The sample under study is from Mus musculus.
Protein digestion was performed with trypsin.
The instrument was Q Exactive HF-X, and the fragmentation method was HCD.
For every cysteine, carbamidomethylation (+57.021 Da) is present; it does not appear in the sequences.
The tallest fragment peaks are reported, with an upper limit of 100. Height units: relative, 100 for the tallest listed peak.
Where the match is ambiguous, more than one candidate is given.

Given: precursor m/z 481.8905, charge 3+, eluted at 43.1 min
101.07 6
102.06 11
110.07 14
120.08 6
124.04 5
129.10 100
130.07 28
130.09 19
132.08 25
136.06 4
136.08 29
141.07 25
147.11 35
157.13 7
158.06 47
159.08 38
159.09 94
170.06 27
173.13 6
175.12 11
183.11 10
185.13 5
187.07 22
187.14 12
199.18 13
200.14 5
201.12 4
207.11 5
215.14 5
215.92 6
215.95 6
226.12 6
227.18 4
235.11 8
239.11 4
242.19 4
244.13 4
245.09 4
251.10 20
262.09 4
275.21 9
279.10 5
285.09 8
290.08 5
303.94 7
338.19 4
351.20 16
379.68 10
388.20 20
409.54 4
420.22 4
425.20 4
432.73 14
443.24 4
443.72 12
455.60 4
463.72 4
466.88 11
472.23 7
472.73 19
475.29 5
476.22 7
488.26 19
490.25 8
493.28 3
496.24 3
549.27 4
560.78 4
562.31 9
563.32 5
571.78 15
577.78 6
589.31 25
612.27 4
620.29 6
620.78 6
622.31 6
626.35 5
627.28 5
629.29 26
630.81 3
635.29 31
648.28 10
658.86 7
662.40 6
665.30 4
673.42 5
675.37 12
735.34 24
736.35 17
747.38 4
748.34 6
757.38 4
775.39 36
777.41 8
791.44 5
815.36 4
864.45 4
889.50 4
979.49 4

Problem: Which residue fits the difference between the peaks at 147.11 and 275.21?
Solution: The gap equals 128.10 and corresponds to lysine (K), which has a residue mass of 128.09.

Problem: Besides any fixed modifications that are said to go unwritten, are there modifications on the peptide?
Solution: Yes, modified as follows: dioxidation on W8.

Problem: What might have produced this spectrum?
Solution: WDYDKNEW[Dioxidation]KK [90%]

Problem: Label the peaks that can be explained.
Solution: 129.10 [y_1-H2O], 159.09 [immonium W], 147.11 [y_1], 136.08 [immonium Y], 629.29 [y_9 2+], 130.09 [y_1-NH3], 736.35 [y_5], 571.78 [y_8 2+], 432.73 [y_6 2+], 102.06 [immonium E], 275.21 [y_2], 490.25 [y_7 2+], 476.22 [p-NH3 3+], 620.29 [y_9-H2O 2+], 622.31 [y_4], 620.78 [y_9-NH3 2+], 864.45 [y_6], 979.49 [y_7], 493.28 [y_3]

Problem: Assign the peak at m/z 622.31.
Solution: The identity of the m/z 622.31 peak is y_4: the last 4 residues (EWKK), charge 1+.